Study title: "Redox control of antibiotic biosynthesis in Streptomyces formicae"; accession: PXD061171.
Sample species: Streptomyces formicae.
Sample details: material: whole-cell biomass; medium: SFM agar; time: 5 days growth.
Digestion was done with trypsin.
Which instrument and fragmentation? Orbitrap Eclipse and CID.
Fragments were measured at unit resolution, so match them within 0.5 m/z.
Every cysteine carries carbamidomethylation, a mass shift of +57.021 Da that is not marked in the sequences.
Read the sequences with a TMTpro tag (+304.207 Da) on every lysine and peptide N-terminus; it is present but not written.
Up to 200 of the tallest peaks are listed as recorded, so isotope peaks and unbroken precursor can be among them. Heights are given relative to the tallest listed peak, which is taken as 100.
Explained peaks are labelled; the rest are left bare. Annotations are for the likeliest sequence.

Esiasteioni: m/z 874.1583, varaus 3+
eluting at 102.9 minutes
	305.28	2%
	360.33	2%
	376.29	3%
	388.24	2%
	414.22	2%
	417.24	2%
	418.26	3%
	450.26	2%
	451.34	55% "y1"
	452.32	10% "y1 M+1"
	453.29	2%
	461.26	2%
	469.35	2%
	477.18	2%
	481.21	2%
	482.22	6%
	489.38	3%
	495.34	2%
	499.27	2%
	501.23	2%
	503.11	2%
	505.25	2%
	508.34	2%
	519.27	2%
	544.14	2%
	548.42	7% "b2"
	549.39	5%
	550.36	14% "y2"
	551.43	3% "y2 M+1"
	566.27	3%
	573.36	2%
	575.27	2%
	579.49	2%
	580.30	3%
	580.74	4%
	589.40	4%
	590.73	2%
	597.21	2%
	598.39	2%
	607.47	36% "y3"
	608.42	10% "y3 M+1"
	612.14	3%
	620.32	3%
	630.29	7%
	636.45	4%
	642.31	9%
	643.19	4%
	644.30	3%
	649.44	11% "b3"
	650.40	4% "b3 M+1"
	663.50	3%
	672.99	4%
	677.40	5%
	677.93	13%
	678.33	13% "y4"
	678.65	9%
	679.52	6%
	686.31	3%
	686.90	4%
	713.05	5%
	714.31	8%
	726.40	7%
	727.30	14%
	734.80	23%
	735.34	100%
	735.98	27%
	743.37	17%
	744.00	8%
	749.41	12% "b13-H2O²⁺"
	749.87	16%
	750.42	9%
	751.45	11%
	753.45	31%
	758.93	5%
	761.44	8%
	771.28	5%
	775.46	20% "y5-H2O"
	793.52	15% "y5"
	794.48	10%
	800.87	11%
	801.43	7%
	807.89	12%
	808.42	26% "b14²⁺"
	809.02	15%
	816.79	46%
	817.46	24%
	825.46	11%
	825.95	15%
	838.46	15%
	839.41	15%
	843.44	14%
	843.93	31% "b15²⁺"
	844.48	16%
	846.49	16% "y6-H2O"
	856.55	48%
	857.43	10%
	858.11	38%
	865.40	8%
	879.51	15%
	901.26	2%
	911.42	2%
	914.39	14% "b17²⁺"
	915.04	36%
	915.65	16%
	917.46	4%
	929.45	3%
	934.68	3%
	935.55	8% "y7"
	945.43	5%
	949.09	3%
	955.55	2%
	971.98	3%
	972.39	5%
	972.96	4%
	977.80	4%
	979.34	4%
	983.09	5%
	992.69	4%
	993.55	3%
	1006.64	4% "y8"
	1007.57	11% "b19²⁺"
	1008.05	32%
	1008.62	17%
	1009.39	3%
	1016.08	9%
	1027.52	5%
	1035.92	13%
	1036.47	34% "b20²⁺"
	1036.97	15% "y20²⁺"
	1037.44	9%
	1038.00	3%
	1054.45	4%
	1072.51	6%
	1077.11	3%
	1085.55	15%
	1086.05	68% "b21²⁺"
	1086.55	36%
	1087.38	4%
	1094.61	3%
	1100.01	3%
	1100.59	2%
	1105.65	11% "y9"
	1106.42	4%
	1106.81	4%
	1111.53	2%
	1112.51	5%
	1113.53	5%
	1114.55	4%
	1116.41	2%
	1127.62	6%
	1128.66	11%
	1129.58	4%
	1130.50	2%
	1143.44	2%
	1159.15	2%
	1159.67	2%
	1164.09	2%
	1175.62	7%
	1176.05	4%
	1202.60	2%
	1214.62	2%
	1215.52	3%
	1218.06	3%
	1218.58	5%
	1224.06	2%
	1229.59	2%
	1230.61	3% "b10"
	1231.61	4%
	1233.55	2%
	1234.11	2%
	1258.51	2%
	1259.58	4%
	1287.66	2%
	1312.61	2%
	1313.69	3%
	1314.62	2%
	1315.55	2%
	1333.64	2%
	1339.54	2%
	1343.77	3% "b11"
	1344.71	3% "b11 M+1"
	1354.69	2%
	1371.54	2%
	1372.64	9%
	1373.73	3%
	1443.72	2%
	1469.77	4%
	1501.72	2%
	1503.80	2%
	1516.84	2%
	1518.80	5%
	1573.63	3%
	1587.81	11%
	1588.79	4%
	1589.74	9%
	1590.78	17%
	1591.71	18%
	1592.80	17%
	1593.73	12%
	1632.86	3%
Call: GWTPDGVAAALTAVAAADAGVK
Chance of being right: 0.90
Molecular formula: C105[13C]14H192N26[15N]4O35; Precursor error: +0.5 ppm; Share of listed intensity explained: 26%; Cleavages seen: 12 of 21; From protein: DNA polymerase III subunit delta (KY5_2680c, A0A291Q824); Neutral mass: 2619.453 Da; Residues whose order the peaks leave open: G1-W2, P4-A10, T12-A13